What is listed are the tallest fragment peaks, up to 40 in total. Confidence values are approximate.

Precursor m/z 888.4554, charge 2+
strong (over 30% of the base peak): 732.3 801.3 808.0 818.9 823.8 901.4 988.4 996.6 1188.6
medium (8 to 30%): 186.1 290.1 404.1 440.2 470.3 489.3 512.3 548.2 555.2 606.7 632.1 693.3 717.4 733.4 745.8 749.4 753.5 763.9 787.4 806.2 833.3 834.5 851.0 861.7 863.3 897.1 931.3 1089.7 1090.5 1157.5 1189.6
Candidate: ANSSDIVTSPSLDTQIK, probability 90%
Mods: none
Monoisotopic mass: 1774.8949 Da
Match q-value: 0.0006
Source protein: ABC-type phosphate transport system periplasmic component-like (Tery_1967, Q113V5)
Protein positions: 313-329
Protein's organism: Trichodesmium erythraeum
Peak identities: 186.1 = b2+, 489.3 = y4+, 717.4 = y6+, 787.4 = y7-NH3+, 901.4 = y8+, 988.4 = y9+, 1188.6 = y11+, 1189.6 = y11+ 13C

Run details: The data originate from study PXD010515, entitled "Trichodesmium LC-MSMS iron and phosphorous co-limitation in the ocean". The specimen is from Trichodesmium erythraeum IMS101. Proteins were subjected to digestion with trypsin. Mass spectrometer used: Orbitrap Fusion. Fragments were measured at unit resolution, so match them within 0.5 m/z.